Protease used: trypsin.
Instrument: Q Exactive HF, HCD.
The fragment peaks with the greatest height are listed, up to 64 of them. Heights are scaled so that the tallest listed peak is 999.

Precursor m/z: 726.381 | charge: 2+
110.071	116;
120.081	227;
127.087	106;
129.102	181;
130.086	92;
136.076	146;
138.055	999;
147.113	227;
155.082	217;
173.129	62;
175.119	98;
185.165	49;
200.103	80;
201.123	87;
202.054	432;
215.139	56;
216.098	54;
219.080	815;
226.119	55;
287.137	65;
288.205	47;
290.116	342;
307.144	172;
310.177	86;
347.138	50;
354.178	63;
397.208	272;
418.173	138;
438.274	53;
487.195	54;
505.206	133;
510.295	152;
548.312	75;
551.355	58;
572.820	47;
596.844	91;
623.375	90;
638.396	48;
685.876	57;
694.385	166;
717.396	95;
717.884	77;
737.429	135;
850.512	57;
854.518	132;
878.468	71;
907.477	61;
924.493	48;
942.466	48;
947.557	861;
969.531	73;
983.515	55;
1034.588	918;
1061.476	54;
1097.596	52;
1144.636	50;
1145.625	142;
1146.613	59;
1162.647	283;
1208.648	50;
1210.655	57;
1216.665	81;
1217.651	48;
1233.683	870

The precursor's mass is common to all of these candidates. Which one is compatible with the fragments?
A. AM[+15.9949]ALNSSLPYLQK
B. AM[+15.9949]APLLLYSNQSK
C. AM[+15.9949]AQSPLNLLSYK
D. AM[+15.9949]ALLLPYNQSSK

The answer is C, AM[+15.9949]AQSPLNLLSYK. b and y ion matches: 5 for A, 5 for B, 15 for C and 5 for D.

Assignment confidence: 0.99
Fragment matches: 129.10 y(1)-H2O+; 130.09 y(1)-NH3+; 136.08 imm. Y; 147.11 y(1)+; 155.08 b(2)-CH4SO+; 173.13 int(LS-CO); 200.10 int(AQ); 201.12 int(LS); 216.10 int(QS); 219.08 b(2)+; 226.12 b(3)-CH4SO+; 287.14 int(AQS); 290.12 b(3)+; 310.18 y(2)+; 347.14 int(M[+15.9949]AQ); 354.18 b(4)-CH4SO+; 397.21 y(3)+; 418.17 b(4)+; 438.27 int(PLNL); 487.20 b(5)-H2O+; 505.21 b(5)+; 510.30 y(4)+; 551.36 int(PLNLL); 572.82 y(10)-H2O++; 623.38 y(5)+; 694.39 precursor-CH4SO++; 850.51 y(7)+; 878.47 b(9)-CH4SO+; 942.47 b(9)+; 947.56 y(8)+; 1034.59 y(9)+; 1144.64 y(10)-H2O+; 1145.63 y(10)-NH3+; 1162.65 y(10)+; 1216.67 y(11)-NH3+; 1233.68 y(11)+